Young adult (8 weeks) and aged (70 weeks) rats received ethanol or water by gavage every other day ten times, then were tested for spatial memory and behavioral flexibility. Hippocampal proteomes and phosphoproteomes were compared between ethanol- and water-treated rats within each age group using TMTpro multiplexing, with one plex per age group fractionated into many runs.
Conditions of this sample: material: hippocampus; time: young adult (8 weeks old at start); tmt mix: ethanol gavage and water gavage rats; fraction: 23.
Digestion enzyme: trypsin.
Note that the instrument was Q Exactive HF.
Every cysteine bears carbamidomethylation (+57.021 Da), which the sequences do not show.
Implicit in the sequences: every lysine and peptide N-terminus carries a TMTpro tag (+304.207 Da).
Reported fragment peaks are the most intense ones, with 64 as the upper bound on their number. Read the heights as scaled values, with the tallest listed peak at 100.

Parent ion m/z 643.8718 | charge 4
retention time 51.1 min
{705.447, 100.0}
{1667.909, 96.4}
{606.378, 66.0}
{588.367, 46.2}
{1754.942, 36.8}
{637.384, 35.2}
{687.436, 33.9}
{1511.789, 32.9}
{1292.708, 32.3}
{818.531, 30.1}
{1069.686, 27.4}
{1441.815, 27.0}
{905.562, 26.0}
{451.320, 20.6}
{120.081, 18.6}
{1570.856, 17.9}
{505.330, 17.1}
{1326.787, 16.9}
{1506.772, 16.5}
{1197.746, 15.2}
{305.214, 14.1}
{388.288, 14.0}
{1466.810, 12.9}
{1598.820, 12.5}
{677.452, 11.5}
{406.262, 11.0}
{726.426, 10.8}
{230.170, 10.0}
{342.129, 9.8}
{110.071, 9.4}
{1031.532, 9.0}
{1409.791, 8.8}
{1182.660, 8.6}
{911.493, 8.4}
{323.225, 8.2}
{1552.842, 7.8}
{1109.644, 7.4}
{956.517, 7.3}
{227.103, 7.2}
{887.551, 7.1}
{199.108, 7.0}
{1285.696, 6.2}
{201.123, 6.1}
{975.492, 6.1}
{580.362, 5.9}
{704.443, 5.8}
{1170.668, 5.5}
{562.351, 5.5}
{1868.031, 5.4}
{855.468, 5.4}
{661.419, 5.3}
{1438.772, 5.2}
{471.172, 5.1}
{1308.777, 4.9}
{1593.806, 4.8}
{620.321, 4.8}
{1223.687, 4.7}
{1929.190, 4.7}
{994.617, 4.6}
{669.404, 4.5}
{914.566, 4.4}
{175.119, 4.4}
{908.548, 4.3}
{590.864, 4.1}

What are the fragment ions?
705.447 b4, 1667.909 y9, 606.378 b3, 588.367 b3-H2O, 1754.942 y10, 637.384 y3, 687.436 b4-H2O, 818.531 b5, 1069.686 y4, 1441.815 y7, 905.562 b6, 451.320 y1, 1570.856 y8, 505.330 b2, 1326.787 y6, 1197.746 y5, 305.214 whole tag, 677.452 a4, 406.262 b1, 342.129 internal-PED, 1031.532 internal-PEDEQK, 1552.842 y8-H2O, 227.103 internal-PE, 887.551 b6-H2O, 199.108 internal-PE-CO, 201.123 internal-VT, 580.362 y2, 562.351 y2-H2O, 1868.031 y11, 471.172 internal-PEDE, 1308.777 y6-H2O, 590.864 y5-NH3++

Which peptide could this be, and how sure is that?
TVTVISPEDEQKGEK 0.99

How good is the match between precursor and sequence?
Theoretical m/z = 643.8717, thus error = +0.1 ppm.

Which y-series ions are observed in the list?
y1, y2, y3, y4, y5, y6, y7, y8, y9, y10 and y11.

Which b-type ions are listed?
b1, b2, b3, b4, b5 and b6.

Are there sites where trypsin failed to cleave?
The chain stayed uncut after K12, which makes 1.